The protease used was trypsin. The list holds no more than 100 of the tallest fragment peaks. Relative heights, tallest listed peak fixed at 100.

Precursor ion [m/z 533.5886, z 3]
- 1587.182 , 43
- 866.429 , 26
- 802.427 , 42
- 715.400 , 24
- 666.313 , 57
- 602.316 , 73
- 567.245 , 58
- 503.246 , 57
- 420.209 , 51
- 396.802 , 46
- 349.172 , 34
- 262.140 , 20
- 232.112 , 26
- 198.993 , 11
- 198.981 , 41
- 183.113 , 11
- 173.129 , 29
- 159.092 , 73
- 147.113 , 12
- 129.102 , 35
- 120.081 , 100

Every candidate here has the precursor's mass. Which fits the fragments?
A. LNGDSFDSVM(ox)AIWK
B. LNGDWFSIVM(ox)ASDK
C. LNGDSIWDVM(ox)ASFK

Answer: B
Per candidate, the matched b and y ions number 1 for A, 7 for B and 1 for C.

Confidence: 99%
Fragment assignments: 120.08 [imm(F)], 159.09 [imm(W)], 602.32 [y(6)-CH4SO], 567.25 [y(5)], 503.25 [y(5)-CH4SO], 666.31 [y(6)], 420.21 [y(4)], 802.43 [y(8)-CH4SO], 129.10 [y(1)-H2O], 349.17 [y(3)], 866.43 [y(8)], 715.40 [y(7)-CH4SO], 262.14 [y(2)], 147.11 [y(1)]